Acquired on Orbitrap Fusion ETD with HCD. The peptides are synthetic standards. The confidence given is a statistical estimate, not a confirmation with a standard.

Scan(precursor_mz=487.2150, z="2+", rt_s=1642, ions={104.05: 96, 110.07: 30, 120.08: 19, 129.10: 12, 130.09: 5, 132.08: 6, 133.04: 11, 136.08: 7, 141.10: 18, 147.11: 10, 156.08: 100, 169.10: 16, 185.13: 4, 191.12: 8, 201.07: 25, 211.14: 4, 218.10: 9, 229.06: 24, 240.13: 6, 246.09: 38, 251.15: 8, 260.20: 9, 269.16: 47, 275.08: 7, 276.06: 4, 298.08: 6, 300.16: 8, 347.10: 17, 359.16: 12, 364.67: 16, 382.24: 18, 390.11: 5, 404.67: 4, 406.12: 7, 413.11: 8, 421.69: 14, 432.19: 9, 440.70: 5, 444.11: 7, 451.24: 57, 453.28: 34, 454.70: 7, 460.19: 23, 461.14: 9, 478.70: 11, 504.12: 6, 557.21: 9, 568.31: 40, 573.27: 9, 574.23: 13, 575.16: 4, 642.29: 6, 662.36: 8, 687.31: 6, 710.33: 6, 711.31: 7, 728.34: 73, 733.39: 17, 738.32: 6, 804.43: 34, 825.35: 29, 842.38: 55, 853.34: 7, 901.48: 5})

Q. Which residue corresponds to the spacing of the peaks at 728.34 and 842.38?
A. Peak-to-peak difference 114.04; matches asparagine (N), residue mass 114.04.

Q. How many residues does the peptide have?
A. 8 residues long.

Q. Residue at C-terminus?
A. Histidine [H].

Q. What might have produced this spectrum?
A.
1. MNC[Carbamidomethyl]DALLH [0.99]

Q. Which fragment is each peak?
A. y1 +H (156.08), y2 +L (269.16), y3 +L (382.24), y4 +A (453.28), y5 +D (568.31), y6 +C[Carbamidomethyl] (728.34), y6 2+ (364.67), y7 +N (842.38), y7 2+ (421.69), b2 +MN (246.09), b3 +C[Carbamidomethyl] (406.12), y2-H2O (251.15), y6-H2O (710.33), y7-NH3 (825.35), b2-NH3 (229.06), b4-NH3 (504.12), b5-NH3 (575.16), a2 (218.10), prec-NH3 2+ (478.70), AL internal (185.13), NC[Carbamidomethyl] internal (275.08), C[Carbamidomethyl]D internal (276.06), DAL internal (300.16), C[Carbamidomethyl]DA internal (347.10), NC[Carbamidomethyl]D internal (390.11), C[Carbamidomethyl]DAL internal (460.19), NC[Carbamidomethyl]DA internal (461.14), M immonium (104.05), H immonium (110.07), C(cam) immonium (133.04)

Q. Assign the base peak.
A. The annotation at m/z 156.08 is y1, which stands for the last residue (H), charge 1+.

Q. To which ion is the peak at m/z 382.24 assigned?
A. At m/z 382.24 the ion is y3, which denotes the last 3 residues (LLH), charge 1+.

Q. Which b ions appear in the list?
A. b2 and b3.